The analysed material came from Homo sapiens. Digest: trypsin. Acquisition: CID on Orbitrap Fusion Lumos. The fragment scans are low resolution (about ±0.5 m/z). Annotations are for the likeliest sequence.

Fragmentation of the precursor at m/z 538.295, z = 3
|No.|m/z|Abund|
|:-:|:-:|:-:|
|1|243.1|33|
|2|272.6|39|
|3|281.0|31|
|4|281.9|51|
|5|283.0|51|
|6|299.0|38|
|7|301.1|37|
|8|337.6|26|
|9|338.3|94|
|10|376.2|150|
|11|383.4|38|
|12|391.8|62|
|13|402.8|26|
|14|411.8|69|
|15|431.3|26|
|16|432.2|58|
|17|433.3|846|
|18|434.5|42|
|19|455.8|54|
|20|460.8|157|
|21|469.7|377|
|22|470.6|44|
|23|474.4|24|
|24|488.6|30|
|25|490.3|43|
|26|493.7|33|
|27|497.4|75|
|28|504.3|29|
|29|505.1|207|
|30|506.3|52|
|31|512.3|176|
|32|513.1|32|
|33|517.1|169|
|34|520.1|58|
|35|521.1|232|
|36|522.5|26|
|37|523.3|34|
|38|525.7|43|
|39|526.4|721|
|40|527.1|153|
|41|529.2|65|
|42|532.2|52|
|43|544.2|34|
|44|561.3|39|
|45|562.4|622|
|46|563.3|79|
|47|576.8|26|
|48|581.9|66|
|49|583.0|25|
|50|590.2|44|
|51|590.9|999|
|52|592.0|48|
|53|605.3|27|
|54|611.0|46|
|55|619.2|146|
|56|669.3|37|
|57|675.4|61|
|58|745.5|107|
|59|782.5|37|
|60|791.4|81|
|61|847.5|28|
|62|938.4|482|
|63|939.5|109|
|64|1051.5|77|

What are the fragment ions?
376.2	y1 +K[+229.1629]
433.3	y2 +G
562.4	y3 +E
675.4	y4 +I
338.3	y4^2+
411.8	y5^2+ +M[+15.9949]
505.1	y7^2+ +GE
490.3	b2 +[+229.1629]-FI
605.3	b3 +D
791.4	b5 +GE
938.4	b6 +M[+15.9949]
469.7	b6^2+
1051.5	b7 +I
526.4	b7^2+
590.9	b8^2+ +E
460.8	b6-H2O^2+
619.2	b9^2+ or y9^2+
434.5	y2 iso1
563.3	y3 iso1
939.5	b6 iso1

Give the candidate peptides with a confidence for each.
[+229.1629]-FIDGEM[+15.9949]IEGK[+229.1629] (99%)

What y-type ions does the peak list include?
y1, y2, y3, y4, y5 and y7.

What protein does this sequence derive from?
Histone-lysine N-methyltransferase SETD7 (SETD7, Q8WTS6), residues 159 to 168.

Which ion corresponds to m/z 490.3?
At m/z 490.3 the ion is b2, which denotes the first 2 residues (FI), charge 1+.

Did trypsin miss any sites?
No missed cleavages.